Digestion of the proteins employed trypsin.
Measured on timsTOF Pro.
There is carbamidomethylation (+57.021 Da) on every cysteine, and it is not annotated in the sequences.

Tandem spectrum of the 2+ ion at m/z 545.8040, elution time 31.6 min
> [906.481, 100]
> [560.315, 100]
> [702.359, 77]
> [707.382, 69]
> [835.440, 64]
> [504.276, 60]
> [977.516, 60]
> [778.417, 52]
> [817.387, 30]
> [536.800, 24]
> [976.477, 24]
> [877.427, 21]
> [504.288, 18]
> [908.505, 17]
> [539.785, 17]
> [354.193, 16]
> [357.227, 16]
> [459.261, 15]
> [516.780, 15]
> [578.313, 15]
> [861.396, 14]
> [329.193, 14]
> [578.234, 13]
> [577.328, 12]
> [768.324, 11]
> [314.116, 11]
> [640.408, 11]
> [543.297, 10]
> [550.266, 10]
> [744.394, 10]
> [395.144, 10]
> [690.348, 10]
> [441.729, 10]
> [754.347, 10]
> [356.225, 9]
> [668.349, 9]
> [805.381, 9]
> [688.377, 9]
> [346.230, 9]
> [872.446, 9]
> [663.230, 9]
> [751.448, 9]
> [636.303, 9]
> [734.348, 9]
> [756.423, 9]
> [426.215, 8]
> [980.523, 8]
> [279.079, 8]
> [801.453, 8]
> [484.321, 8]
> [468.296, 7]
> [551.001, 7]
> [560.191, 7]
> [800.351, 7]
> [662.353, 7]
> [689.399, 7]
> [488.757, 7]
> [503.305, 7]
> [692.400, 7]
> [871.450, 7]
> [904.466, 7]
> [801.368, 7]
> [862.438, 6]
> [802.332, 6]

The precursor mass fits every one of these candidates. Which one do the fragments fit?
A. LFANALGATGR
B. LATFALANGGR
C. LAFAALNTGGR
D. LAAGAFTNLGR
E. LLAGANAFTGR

Candidate D, LAAGAFTNLGR.

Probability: 99%
Fragment assignments: 354.193 (y6++), 459.261 (y4), 536.800 (precursor-H2O++), 560.315 (y5), 690.348 (y6-NH3), 707.382 (y6), 778.417 (y7), 835.440 (y8), 906.481 (y9), 977.516 (y10)